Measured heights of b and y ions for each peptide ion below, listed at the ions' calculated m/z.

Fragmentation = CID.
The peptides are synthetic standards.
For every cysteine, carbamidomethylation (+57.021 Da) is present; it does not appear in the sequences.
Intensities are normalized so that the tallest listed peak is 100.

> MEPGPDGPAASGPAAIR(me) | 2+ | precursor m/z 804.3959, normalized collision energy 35
597.32 [2] "y13^2+"
598.37 [1] "y6"
674.35 [100] "y15^2+"
685.40 [2] "y7"
924.53 [2] "y10"
981.55 [9] "y11"

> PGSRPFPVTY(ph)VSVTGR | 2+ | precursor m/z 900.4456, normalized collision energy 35
333.19 [2] "y3"
398.21 [5] "b4"
519.29 [2] "y5"
642.34 [5] "b6"
779.89 [2] "y13^2+"
784.88 [1] "b14^2+"
823.41 [4] "y14^2+"
838.46 [4] "b8"
851.92 [100] "y15^2+"
861.39 [8] "y7"
962.43 [2] "y8"
1158.56 [7] "y10"
1281.60 [2] "b11"
1305.62 [2] "y11"
1402.68 [8] "y12"
1467.70 [2] "b13"
1625.77 [1] "b15"

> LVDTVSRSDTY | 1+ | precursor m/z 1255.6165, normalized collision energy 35
429.23 [1] "b4"
528.30 [2] "b5"
641.29 [1] "y5"
728.32 [3] "y6"
771.44 [6] "b7"
827.39 [3] "y7"
858.47 [3] "b8"
928.44 [90] "y8"
973.49 [100] "b9"
1043.46 [5] "y9"
1074.54 [7] "b10"
1142.53 [1] "y10"

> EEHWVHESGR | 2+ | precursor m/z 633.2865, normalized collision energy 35
232.14 [4] "y2"
319.17 [9] "y3"
396.15 [11] "b3"
435.71 [9] "y7^2+"
448.22 [19] "y4"
474.20 [2] "b7^2+"
504.24 [100] "y8^2+"
546.23 [7] "b9^2+"
568.77 [28] "y9^2+"
582.23 [18] "b4"
585.27 [75] "y5"
681.30 [16] "b5"
684.34 [47] "y6"
818.36 [9] "b6"
870.42 [35] "y7"
1007.48 [2] "y8"
1091.45 [4] "b9"

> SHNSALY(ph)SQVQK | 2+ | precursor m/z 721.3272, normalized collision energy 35
225.10 [50] "b2"
275.17 [11] "y2"
339.14 [21] "b3"
374.24 [14] "y3"
426.17 [21] "b4"
427.17 [4] "b7^2+"
470.68 [2] "b8^2+"
473.23 [1] "y7^2+"
497.21 [30] "b5"
502.30 [6] "y4"
508.74 [13] "y8^2+"
534.71 [5] "b9^2+"
552.26 [2] "y9^2+"
584.25 [7] "b10^2+"
589.33 [48] "y5"
609.28 [2] "y10^2+"
610.29 [41] "b6"
648.27 [6] "b11^2+"
677.81 [25] "y11^2+"
832.36 [71] "y6"
853.32 [35] "b7"
940.36 [5] "b8"
945.44 [78] "y7"
1016.48 [54] "y8"
1068.41 [18] "b9"
1103.51 [59] "y9"
1167.48 [49] "b10"
1217.56 [100] "y10"
1295.54 [22] "b11"

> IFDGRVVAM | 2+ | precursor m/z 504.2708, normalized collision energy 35
150.06 [8] "y1"
221.10 [26] "y2"
261.16 [25] "b2"
320.16 [2] "y3"
376.19 [7] "b3"
394.23 [4] "b7^2+"
419.23 [2] "y4"
429.75 [20] "b8^2+"
447.73 [5] "y8^2+"
575.33 [1] "y5"
589.31 [2] "b5"
632.35 [11] "y6"
688.38 [8] "b6"
747.38 [100] "y7"
787.45 [59] "b7"
858.48 [37] "b8"
894.45 [12] "y8"

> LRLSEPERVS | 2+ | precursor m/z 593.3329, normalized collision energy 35
270.19 [10] "b2"
348.71 [2] "b6^2+"
361.22 [16] "y3"
383.28 [7] "b3"
413.23 [1] "b7^2+"
470.31 [12] "b4"
490.26 [1] "y4"
491.28 [100] "b8^2+"
536.79 [8] "y9^2+"
540.81 [33] "b9^2+"
587.31 [28] "y5"
599.35 [32] "b5"
696.40 [2] "b6"
716.36 [5] "y6"
803.39 [15] "y7"
825.45 [23] "b7"
916.47 [31] "y8"

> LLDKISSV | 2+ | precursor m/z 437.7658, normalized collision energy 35
205.12 [4] "y2"
227.18 [28] "b2"
292.15 [2] "y3"
342.20 [3] "b3"
379.23 [3] "b7^2+"
381.22 [1] "y7^2+"
405.23 [2] "y4"
470.30 [2] "b4"
533.33 [4] "y5"
583.38 [4] "b5"
648.36 [100] "y6"
670.41 [5] "b6"
757.45 [6] "b7"
761.44 [8] "y7"

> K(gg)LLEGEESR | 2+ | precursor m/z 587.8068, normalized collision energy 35
262.15 [14] "y2"
299.68 [2] "b4^2+"
328.19 [9] "b5^2+"
356.23 [26] "b2"
391.19 [9] "y3"
469.31 [39] "b3"
520.24 [4] "y4"
577.26 [38] "y5"
598.36 [11] "b4"
655.38 [2] "b5"
706.30 [54] "y6"
784.42 [6] "b6"
819.38 [100] "y7"
913.46 [10] "b7"
932.47 [8] "y8"
1000.49 [2] "b8"

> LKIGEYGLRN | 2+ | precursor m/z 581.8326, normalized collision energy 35
242.19 [28] "b2"
289.16 [4] "y2"
355.27 [22] "b3"
402.25 [2] "y3"
412.29 [2] "b4"
437.76 [2] "b8^2+"
459.27 [14] "y4"
461.24 [3] "y8^2+"
515.81 [31] "b9^2+"
525.29 [36] "y9^2+"
541.33 [12] "b5"
622.33 [25] "y5"
704.40 [7] "b6"
751.37 [9] "y6"
761.42 [1] "b7"
808.39 [62] "y7"
874.50 [4] "b8"
921.48 [100] "y8"

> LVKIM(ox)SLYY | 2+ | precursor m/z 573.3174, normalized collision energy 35
182.08 [29] "y1"
213.16 [12] "b2"
341.25 [4] "b3"
345.14 [73] "y2"
401.25 [3] "b7^2+"
454.34 [7] "b4"
458.23 [4] "y3"
467.24 [1] "y7^2+"
482.78 [80] "b8^2+"
516.78 [8] "y8^2+"
545.26 [31] "y4"
601.37 [35] "b5"
688.41 [5] "b6"
692.30 [6] "y5"
801.49 [69] "b7"
805.38 [17] "y6"
933.48 [61] "y7"
964.55 [100] "b8"
1032.54 [2] "y8"

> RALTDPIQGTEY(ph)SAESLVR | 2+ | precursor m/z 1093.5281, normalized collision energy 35
341.23 [1] "b3"
442.28 [2] "b4"
474.30 [4] "y4"
557.30 [90] "b5"
603.35 [1] "y5"
674.38 [1] "y6"
761.42 [1] "y7"
767.44 [4] "b7"
815.38 [2] "y14^2+"
895.50 [17] "b8"
952.52 [2] "b9"
1004.44 [6] "y8"
1053.57 [38] "b10"
1133.49 [1] "y9"
1182.61 [4] "b11"
1234.54 [2] "y10"
1291.56 [8] "y11"
1425.64 [1] "b12"
1512.67 [2] "b13"
1532.70 [5] "y13"
1629.75 [100] "y14"
1712.75 [5] "b15"
1744.78 [2] "y15"
1845.83 [2] "y16"
1958.91 [3] "y17"